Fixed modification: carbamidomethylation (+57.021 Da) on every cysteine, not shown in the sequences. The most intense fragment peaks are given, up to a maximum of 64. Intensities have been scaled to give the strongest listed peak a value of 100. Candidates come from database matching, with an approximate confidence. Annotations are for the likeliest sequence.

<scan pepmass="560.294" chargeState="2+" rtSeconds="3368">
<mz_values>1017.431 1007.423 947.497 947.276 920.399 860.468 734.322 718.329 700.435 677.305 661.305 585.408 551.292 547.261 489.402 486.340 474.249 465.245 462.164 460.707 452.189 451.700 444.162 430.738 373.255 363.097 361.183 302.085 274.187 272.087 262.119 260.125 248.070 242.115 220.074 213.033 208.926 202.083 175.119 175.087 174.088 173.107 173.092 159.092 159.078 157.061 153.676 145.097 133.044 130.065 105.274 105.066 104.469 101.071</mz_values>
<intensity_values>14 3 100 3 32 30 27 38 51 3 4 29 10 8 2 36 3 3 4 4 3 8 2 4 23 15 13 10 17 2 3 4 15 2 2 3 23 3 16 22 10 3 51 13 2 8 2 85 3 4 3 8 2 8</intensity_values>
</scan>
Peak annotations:
mz,ion
133.044,C(cam) immonium
145.097,a2
159.078,internal-AS
173.092,b2
175.119,y1
220.074,internal-SC-CO
242.115,b3-H2O
248.070,internal-SC
260.125,b3
274.187,y2
363.097,internal-SCD
373.255,y3
430.738,y7^2
462.164,internal-SCDV
465.245,y8-H2O^2
474.249,y8^2
486.340,y4
551.292,parent-H2O^2
585.408,y5
700.435,y6
860.468,y7
947.497,y8
Call: TASCDVLVVR
Reliability: 99%
Formula: C46H82N14O16S; Theoretical neutral mass: 1118.5754 Da; Intensity explained: 63%; Bond coverage: 8 of 9; Stretches of unproven order: T1-A2

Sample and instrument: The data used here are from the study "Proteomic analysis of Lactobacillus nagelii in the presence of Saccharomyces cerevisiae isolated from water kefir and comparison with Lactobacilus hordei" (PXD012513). Conditions of this sample: organism: Liquorilactobacillus hordei; strain: TMW 1.1822; material: whole culture cells; treatment: none (single culture); time: 10 hour; medium: water kefir medium. Enzyme used for proteolysis: trypsin. Measured on Q Exactive HF (HCD).